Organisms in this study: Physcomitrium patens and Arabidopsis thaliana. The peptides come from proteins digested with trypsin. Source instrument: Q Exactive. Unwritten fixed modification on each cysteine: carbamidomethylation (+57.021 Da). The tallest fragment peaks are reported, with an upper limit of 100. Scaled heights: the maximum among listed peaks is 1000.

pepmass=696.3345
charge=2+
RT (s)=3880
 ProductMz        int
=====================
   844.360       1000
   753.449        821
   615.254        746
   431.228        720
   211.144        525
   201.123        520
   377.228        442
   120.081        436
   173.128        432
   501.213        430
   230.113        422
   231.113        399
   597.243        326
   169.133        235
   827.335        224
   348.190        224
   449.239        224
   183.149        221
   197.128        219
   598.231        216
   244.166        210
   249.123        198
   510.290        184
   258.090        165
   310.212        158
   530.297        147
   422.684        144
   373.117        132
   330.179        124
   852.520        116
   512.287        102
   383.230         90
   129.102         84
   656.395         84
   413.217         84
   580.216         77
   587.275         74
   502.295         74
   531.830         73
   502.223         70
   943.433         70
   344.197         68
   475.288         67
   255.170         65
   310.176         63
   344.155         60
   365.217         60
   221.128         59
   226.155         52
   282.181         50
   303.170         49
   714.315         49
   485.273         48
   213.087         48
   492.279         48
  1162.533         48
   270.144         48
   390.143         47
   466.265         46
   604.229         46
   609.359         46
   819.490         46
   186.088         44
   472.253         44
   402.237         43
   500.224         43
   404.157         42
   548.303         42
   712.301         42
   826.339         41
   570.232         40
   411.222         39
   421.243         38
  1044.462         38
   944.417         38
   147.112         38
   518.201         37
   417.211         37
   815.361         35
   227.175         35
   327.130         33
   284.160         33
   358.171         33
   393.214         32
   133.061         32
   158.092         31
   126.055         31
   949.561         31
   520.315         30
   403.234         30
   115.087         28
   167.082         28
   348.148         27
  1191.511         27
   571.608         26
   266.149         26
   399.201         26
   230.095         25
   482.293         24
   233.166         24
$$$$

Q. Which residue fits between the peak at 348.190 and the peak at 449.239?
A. Measured gap 101.049 versus residue mass 101.048: a match to threonine (T).

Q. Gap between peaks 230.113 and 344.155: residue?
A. The gap amounts to 114.042; the matching residue is asparagine (N) at residue mass 114.043.

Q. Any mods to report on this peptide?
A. No, none.

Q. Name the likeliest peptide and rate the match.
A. SLFTVPCDKNPN, probability 0.99

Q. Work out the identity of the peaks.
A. y1 at 133.06, y2 at 230.11, y3 at 344.16, y4 at 472.25, y5 at 587.28, y7 at 844.36, y7++ at 422.68, y8 at 943.43, b2 at 201.12, b3 at 348.19, b4 at 449.24, b5 at 548.30, y2-NH3 at 213.09, y3-NH3 at 327.13, y7-NH3 at 827.34, b3-H2O at 330.18, b4-H2O at 431.23, b5-H2O at 530.30, a2 at 173.13, a4 at 421.24, a5 at 520.32, int DKN at 358.17, int PCD at 373.12, int CDK at 404.16, int PCDK at 501.21, int CDKN at 518.20, int PCDKN at 615.25, Imm-F at 120.08

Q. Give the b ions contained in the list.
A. b2, b3, b4 and b5.

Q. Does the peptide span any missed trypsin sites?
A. Total missed: 1 (after K9).

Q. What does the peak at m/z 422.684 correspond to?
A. The signal at m/z 422.684 is annotated y7++: the last 7 residues (PCDKNPN), charge 2+.

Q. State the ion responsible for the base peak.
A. m/z 844.360 is identified as y7, representing the last 7 residues (PCDKNPN), charge 1+.